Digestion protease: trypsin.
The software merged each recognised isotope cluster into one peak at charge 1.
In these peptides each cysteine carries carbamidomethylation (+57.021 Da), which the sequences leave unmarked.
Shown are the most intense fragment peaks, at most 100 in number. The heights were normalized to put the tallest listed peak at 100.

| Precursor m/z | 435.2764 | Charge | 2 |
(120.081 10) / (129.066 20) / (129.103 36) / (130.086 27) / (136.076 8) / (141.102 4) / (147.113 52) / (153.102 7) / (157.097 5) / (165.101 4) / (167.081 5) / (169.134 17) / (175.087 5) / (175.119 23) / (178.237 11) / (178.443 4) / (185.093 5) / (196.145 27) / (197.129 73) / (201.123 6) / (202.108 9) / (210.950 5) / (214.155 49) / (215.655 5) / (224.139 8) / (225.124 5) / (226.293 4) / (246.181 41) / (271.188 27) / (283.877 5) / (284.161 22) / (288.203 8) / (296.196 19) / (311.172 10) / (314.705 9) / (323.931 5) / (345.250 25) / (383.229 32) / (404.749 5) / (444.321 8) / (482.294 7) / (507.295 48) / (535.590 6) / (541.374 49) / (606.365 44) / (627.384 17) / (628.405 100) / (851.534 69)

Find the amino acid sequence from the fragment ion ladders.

The precursor's neutral mass is 868.538 Da, given m/z 435.2764 and charge 2+.

y series, read from the C-terminus, starting from water plus a proton (19.018):
y1 147.113: +128.095 = K
y2 246.181: +99.068 = V
y3 345.250: +99.069 = V
y4 444.321: +99.071 = V
y5 541.374: +97.053 = P
y6 628.405: +87.031 = S
Intact peptide (MH+) less the final y ion: 241.14 = a gap, perhaps L/I + Q

From these steps alone: [gap 241.14]SPVVVK.

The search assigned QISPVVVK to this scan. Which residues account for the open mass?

241.14 Da is QI, whose residues add up to 241.143.
Total: 868.538 Da calculated, 868.538 Da from the precursor.

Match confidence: 99%
Annotation: 628.41 y6, 197.13 int PV, 147.11 y1, 214.16 a2, 541.37 y5, 507.30 b5-18, 606.37 b6-18, 246.18 y2, 129.10 y1-18, 383.23 int SPVV, 130.09 y1-17, 271.19 y5^2+, 345.25 y3, 284.16 int SPV, 296.20 int PVV, 169.13 int PV-28, 311.17 b3-18, 314.71 y6^2+, 444.32 y4, 224.14 b2-18, 201.12 int IS, 185.09 int SP, 167.08 int SP-18, 225.12 b2-17, 157.10 int SP-28